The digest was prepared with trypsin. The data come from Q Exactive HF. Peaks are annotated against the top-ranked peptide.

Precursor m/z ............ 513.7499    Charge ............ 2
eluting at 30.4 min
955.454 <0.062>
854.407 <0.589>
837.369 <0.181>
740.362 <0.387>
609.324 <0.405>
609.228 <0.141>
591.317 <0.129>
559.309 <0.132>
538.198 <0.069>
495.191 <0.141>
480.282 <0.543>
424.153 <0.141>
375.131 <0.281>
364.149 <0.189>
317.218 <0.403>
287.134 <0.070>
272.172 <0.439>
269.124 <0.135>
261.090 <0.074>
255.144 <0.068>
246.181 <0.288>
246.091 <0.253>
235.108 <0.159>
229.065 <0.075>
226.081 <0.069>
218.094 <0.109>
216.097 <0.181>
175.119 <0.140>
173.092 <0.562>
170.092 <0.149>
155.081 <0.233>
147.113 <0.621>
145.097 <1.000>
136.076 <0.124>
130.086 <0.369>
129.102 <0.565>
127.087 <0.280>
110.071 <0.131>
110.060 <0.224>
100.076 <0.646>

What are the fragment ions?
y(1) at 147.11, y(2) at 246.18, y(3) at 317.22, y(4) at 480.28, y(5) at 609.32, y(6) at 740.36, y(7) at 854.41, y(8) at 955.45, b(2) at 173.09, b(3) at 287.13, y(1)-18 at 129.10, y(1)-17 at 130.09, y(5)-18 at 591.32, b(2)-18 at 155.08, b(3)-18 at 269.12, a(2) at 145.10, int. TN at 216.10, int. NM-28 at 218.09, int. YA at 235.11, int. NM at 246.09, int. ME at 261.09, int. EYA at 364.15, int. NME at 375.13, int. MEY at 424.15, int. MEYA at 495.19, int. NMEY at 538.20, immonium Y at 136.08

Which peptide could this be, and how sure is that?
ATNMEYAVK
Confidence: near certain